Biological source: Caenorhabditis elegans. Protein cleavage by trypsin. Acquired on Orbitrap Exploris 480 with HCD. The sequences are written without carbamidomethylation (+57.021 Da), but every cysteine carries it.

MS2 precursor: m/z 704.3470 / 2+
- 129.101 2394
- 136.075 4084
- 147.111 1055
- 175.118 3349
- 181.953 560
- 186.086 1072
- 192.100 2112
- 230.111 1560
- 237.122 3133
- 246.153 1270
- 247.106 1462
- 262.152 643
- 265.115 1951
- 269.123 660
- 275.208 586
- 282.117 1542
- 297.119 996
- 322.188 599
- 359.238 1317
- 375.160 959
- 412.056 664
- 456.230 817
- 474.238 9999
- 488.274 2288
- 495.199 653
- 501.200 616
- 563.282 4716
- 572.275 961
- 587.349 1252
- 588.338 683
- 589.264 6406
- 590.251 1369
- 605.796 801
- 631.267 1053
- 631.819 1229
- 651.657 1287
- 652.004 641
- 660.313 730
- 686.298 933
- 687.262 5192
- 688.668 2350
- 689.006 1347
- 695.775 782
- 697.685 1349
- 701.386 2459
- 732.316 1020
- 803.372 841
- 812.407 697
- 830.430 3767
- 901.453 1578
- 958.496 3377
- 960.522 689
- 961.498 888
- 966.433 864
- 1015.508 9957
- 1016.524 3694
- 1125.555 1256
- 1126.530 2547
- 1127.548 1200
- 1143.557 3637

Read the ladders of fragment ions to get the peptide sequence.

Precursor record: m/z 704.3470 | charge 2+ | neutral mass 1406.679 Da.

From a start of water plus a proton (19.018), the y ions read from the C-terminal end:
y1 175.118: +156.100 = R
y2 246.153: +71.035 = A
y3 359.238: +113.085 = L/I
y4 488.274: +129.036 = E
y5 587.349: +99.075 = V
y6 701.386: +114.037 = N
y7 830.430: +129.044 = E
y8 901.453: +71.023 = A
y ion 1015.508: +114.055 = perhaps N, or G + G
y ion 1143.557: +128.049 = Q
Subtract the last y ion from the whole peptide (MH+): 264.13 = possibly T + Y

So far the sequence reads <264.13>Q<114.055>AENVELAR, with masses in place of the unread parts. I and L are not distinguished.

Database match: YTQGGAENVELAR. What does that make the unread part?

264.13 Da is YT, whose residues add up to 264.111.
114.055 Da is GG, whose residues add up to 114.043.
Peptide mass: 1406.679 Da (calculated).

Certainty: almost certain, 99%
Explained peaks: 136.075 [imm Y], 175.118 [y1], 186.086 [internal QG], 230.111 [internal TQ], 237.122 [a2], 246.153 [y2], 247.106 [b2-H2O], 265.115 [b2], 359.238 [y3], 375.160 [b3-H2O], 488.274 [y4], 563.282 [y11-H2O 2+], 572.275 [y11 2+], 587.349 [y5], 701.386 [y6], 812.407 [y7-H2O], 830.430 [y7], 901.453 [y8], 958.496 [y9], 1015.508 [y10], 1125.555 [y11-H2O], 1126.530 [y11-NH3], 1143.557 [y11]